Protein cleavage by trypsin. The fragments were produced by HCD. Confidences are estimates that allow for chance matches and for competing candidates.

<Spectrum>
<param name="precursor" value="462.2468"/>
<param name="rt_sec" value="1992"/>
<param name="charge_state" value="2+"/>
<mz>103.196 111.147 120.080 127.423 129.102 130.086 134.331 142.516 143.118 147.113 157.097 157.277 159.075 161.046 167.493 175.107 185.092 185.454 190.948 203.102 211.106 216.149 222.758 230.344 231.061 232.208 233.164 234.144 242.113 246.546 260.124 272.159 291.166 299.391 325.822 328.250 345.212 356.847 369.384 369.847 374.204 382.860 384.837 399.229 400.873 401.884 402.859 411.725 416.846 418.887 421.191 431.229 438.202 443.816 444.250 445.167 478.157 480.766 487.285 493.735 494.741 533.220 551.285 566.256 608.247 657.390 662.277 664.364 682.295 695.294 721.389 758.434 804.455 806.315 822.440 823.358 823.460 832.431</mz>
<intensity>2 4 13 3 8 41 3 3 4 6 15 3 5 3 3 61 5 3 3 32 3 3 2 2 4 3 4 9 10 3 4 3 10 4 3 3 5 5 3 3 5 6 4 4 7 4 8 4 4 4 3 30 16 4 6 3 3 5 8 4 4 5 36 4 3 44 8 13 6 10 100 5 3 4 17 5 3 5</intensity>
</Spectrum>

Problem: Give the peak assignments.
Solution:
- 147.113: y1 +K
- 234.144: y2 +S
- 291.166: y3 +G
- 438.202: y4 +M[Oxidation]
- 551.285: y5 +L
- 664.364: y6 +I
- 721.389: y7 +G
- 822.440: y8 +T
- 411.725: y8^2+
- 203.102: b2 +TT
- 260.124: b3 +G
- 129.102: y1-H2O
- 130.086: y1-NH3
- 374.204: y4-CH4SO
- 487.285: y5-CH4SO
- 657.390: y7-CH4SO
- 185.092: b2-H2O
- 242.113: b3-H2O
- 175.107: a2
- 159.075: internal TG
- 272.159: internal TGI
- 431.229: internal GILM[Oxidation]

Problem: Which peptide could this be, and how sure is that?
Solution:
1) TTGILM[Oxidation]GSK - 0.99